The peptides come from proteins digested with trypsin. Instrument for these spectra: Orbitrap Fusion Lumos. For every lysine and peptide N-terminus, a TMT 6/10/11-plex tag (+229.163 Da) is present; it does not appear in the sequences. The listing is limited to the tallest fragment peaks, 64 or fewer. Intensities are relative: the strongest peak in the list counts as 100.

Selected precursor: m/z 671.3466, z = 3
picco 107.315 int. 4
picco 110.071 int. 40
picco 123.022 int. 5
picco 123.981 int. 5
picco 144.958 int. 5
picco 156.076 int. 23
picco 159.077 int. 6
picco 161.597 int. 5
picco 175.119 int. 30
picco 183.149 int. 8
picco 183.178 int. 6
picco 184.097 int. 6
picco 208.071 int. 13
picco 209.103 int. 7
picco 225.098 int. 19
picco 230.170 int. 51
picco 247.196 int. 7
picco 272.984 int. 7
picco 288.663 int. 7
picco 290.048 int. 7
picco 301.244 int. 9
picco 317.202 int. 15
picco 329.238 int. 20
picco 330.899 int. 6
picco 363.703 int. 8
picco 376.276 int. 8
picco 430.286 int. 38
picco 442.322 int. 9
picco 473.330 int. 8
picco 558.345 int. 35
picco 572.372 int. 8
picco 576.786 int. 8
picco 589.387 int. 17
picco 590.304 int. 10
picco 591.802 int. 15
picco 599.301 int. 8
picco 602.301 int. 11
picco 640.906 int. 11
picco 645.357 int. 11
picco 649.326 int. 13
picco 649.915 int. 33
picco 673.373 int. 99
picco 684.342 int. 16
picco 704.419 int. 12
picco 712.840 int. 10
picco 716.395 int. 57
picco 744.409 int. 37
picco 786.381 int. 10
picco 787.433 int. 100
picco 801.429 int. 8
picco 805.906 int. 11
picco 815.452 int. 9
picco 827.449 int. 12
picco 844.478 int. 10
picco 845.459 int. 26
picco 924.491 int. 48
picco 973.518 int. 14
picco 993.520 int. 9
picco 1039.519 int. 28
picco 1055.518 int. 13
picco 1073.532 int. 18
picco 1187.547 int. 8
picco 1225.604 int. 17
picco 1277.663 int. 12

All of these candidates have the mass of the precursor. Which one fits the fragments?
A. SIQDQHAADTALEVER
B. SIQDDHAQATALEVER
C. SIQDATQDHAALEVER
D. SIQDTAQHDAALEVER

C = SIQDATQDHAALEVER. Matches among the b and y ions: 9 for A, 8 for B, 15 for C and 13 for D.

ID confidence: 99%
Ion assignments: 110.071 [immonium H], 175.119 [y1], 209.103 [int(HA)], 230.170 [intact tag], 317.202 [b1], 430.286 [b2], 558.345 [b3], 645.357 [y5], 673.373 [b4], 684.342 [b11++], 716.395 [y6], 744.409 [b5], 787.433 [y7], 827.449 [b6-H2O], 845.459 [b6], 924.491 [y8], 973.518 [b7], 1039.519 [y9], 1225.604 [b9]